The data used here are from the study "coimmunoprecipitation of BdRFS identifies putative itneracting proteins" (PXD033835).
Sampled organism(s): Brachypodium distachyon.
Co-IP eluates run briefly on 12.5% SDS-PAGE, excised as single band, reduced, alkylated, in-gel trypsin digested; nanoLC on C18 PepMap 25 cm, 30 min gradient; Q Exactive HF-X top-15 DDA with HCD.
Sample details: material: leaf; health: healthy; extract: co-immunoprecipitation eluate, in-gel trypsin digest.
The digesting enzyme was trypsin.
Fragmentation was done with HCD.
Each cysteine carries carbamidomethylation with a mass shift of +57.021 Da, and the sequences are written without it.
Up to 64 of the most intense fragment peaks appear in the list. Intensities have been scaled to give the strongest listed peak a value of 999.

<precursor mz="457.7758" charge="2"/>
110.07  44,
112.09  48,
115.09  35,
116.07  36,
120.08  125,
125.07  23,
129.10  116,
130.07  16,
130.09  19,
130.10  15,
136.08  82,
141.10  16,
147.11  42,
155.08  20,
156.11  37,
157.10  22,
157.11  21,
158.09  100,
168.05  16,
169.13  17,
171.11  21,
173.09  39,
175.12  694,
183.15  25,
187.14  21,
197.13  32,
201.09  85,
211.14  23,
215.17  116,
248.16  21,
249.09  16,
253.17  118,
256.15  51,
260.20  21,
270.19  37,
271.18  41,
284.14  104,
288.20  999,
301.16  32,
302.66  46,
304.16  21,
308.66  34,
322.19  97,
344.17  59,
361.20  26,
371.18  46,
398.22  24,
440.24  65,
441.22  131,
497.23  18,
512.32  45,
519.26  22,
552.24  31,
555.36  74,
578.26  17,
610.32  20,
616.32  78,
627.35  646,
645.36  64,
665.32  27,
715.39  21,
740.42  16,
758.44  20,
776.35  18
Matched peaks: 288.20 y2 | 175.12 y1 | 627.35 b5 | 253.17 b2-NH3 | 158.09 y1-NH3 | 645.36 y5 | 112.09 immonium R-NH3 | 512.32 b4 | 271.18 y2-NH3 | 270.19 b2 | 157.11 y1-H2O | 610.32 b5-NH3 | 758.44 y6 | 740.42 b6
Proposed peptide: RLIEDLR
Estimated probability: 0.75
Could also be: LRELDLR (prob. 0.20)
Measured neutral mass: 913.537 Da